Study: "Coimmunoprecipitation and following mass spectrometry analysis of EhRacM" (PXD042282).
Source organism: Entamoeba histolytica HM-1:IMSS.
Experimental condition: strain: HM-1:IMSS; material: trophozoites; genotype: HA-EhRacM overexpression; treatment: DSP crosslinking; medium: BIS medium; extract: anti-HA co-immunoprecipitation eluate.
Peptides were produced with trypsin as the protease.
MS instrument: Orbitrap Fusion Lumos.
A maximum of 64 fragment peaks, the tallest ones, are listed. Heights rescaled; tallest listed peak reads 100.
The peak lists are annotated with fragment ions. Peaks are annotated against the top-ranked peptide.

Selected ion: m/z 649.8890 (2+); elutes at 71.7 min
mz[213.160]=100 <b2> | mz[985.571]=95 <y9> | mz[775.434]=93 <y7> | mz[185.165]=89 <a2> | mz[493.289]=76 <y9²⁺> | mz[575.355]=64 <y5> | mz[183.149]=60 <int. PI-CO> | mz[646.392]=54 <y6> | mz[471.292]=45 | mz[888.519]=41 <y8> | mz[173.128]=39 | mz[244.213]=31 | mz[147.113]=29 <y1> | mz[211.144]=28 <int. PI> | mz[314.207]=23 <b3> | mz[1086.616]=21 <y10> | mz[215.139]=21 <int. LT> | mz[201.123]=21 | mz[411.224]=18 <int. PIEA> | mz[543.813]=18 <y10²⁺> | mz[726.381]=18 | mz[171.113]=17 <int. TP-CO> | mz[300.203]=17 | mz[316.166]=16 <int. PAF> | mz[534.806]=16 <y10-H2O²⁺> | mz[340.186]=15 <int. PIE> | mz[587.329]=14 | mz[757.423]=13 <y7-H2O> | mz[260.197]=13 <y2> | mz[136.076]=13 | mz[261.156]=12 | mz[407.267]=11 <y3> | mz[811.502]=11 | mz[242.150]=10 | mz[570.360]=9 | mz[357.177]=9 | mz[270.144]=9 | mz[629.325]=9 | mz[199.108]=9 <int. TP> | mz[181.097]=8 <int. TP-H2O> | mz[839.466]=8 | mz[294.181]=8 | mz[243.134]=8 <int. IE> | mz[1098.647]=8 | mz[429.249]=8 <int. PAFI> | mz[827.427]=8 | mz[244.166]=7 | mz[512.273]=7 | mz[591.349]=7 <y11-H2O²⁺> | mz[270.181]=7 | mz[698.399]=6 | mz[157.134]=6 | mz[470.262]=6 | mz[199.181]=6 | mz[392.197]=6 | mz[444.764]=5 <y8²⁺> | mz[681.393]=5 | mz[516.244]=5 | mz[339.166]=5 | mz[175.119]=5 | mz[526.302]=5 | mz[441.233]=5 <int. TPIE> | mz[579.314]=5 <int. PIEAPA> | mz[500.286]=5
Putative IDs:
#1 VLTPIEAPAFIK, probability 0.99
Chemical formula: C63H103N13O16 | Precursor error: -0.9 ppm | Explained intensity: 72% | Bonds covered: 9 of 11 | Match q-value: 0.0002 | Protein's organism: Entamoeba histolytica | Stretches of unproven order: V1-L2, P8-A9